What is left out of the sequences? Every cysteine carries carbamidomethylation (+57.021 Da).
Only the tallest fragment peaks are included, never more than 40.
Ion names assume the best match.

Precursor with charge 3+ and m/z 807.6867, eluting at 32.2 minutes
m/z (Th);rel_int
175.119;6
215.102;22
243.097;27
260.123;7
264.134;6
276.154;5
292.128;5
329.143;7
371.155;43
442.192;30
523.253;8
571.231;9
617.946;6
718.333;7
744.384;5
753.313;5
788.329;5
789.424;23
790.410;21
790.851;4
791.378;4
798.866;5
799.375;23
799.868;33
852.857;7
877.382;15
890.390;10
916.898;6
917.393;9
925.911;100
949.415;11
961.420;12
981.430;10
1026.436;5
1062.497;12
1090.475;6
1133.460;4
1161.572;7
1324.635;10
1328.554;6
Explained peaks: [(215.102, "a2"), (243.097, "b2"), (276.154, "y2"), (329.143, "int. EQA"), (371.155, "b3"), (442.192, "b4"), (523.253, "int. PPAAAD"), (571.231, "b5"), (718.333, "y6"), (877.382, "y17(2+)"), (890.390, "y8"), (916.898, "y18-18(2+)"), (917.393, "y18-17(2+)"), (925.911, "y18(2+)"), (961.420, "y9"), (981.430, "y19-18(2+)"), (1090.475, "y10"), (1328.554, "y12")]
Sequence: [Delta:H(2)C(2)]-SEQAEPPAAADTHEAGDQNEAEK - strong, 85% or something else - very weak, 15%
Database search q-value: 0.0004 | Measured neutral mass: 2420.038 Da | Stretches of unproven order: S1-E2, P7-D11, T12-H13, G16-D17, Q18-A21, E22-K23

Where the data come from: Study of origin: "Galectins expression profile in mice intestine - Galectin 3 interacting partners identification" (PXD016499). The sample analysed here came from Mus musculus. Experimental condition: strain: C57BL/6; material: jejunum enterocytes. The enzyme used for digestion was trypsin. Fragmented by HCD.